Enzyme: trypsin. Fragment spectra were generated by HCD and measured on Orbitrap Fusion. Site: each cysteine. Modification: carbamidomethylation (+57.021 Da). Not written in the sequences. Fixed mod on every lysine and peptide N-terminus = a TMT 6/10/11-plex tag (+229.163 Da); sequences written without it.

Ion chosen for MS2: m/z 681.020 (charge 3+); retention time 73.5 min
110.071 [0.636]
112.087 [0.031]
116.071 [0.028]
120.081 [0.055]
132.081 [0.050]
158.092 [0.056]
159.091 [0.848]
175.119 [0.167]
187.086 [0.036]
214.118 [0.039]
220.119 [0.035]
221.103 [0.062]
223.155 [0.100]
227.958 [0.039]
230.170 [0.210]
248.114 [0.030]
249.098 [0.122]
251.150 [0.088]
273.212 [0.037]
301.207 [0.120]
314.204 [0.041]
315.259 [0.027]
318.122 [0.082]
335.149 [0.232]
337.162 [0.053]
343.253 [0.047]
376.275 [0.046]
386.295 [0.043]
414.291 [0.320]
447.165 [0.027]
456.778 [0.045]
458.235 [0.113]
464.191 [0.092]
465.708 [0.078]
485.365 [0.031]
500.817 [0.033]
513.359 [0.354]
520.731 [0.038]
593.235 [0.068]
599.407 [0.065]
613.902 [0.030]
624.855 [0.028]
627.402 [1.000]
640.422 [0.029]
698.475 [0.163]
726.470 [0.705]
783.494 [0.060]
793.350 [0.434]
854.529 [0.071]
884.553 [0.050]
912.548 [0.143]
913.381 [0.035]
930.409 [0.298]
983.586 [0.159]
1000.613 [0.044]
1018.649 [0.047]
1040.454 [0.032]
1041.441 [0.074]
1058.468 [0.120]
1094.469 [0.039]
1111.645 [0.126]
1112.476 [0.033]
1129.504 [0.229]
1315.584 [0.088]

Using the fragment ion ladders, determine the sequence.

The neutral mass of the precursor (m/z 681.020, 3+) is 2040.038 Da.

From a start of water plus a proton (19.018), the y ions read from the C-terminal end:
y1 175.119: +156.101 = R
y2 335.149: +160.030 = C(+57.02)
y3 464.191: +129.042 = E
y4 593.235: +129.044 = E
y6 793.350: +200.115 = a mass that would fit L/I + S, or T + V
y7 930.409: +137.059 = H
y8 1058.468: +128.059 = Q
y9 1129.504: +71.036 = A
y10 1315.584: +186.080 = W
Last y ion to whole peptide (MH+): 725.46 = a gap (residues unknown)

b ladder as read from the N-terminus, with a proton (1.007) as the base:
b1 301.207: +300.200 = A with the terminal +229.16
b2 414.291: +113.084 = L/I
b3 513.359: +99.068 = V
b4 627.402: +114.043 = N
b5 726.470: +99.068 = V
b6 912.548: +186.078 = W
b7 983.586: +71.038 = A
b8 1111.645: +128.059 = Q

Reading, N- to C-terminus: ALVNVWAQH[gap 200.115]EECR (unresolved stretches are given as masses). L stands for leucine or isoleucine, which have the same mass.

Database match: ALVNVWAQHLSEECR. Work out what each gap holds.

Gap 200.115 -> LS (200.116)
The peptide's calculated mass is 2040.041 Da.

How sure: 99%
Fragment assignments: 627.402 b4, 159.091 immonium W, 726.470 b5, 110.071 immonium H, 793.350 y6, 513.359 b3, 414.291 b2, 930.409 y7, 335.149 y2, 1129.504 y9, 230.170 tag ion, 175.119 y1, 698.475 a5, 983.586 b7, 912.548 b6, 1111.645 b8, 1058.468 y8, 301.207 b1, 223.155 int. HL-CO, 464.191 y3, 251.150 int. HL, 1315.584 y10, 318.122 y2-NH3, 465.708 y7++, 1041.441 y8-NH3, 593.235 y4, 599.407 a4, 158.092 y1-NH3, 337.162 int. AQH, 884.553 a6, 386.295 a2, 214.118 int. VN, 520.731 y8-H2O++, 273.212 a1, 913.381 y7-NH3, 1112.476 y9-NH3, 1040.454 y8-H2O, 112.087 immonium R-NH3, 485.365 a3, 624.855 b9++, 447.165 y3-NH3